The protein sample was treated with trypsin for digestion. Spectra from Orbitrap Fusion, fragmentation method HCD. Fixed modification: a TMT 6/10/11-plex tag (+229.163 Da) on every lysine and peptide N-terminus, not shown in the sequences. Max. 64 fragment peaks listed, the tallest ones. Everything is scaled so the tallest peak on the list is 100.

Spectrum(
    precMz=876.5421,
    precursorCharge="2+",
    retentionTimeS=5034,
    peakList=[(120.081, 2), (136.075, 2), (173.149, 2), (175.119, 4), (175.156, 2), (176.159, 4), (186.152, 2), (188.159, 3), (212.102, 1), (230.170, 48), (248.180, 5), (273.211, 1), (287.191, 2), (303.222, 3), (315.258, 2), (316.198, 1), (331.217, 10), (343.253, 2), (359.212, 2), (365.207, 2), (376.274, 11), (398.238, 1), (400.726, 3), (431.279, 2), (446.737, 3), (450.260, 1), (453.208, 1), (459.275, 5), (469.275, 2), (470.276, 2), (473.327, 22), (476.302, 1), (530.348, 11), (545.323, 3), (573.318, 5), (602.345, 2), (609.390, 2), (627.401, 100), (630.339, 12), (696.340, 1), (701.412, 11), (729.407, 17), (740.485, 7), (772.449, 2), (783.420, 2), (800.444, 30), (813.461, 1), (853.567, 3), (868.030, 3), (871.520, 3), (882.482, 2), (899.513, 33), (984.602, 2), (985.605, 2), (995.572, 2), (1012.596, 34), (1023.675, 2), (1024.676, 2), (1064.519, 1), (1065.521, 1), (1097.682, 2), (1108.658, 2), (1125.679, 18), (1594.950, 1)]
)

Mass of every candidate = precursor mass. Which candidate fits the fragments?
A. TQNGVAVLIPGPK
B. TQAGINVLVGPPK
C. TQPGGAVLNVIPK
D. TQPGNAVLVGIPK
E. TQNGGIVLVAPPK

The answer is A. Matched b and y fragment ions: 16 for A, 6 for B, 4 for C, 4 for D and 11 for E.

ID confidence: almost certain
Explained peaks: y1 (376.27) | y2 (473.33) | y3 (530.35) | y4 (627.40) | y5 (740.49) | y6 (853.57) | y8 (1023.68) | b1 (331.22) | b2 (459.28) | b3 (573.32) | b4 (630.34) | b5 (729.41) | b6 (800.44) | b7 (899.51) | b8 (1012.60) | b9 (1125.68) | y4-H2O (609.39) | b6-NH3 (783.42) | b7-NH3 (882.48) | b8-NH3 (995.57) | b9-NH3 (1108.66) | a1 (303.22) | a2 (431.28) | a3 (545.32) | a4 (602.35) | a5 (701.41) | a6 (772.45) | a7 (871.52) | a8 (984.60) | a9 (1097.68) | precursor-NH3(2+) (868.03) | intact tag (230.17) | a8 isotope (985.61) | y8 isotope (1024.68)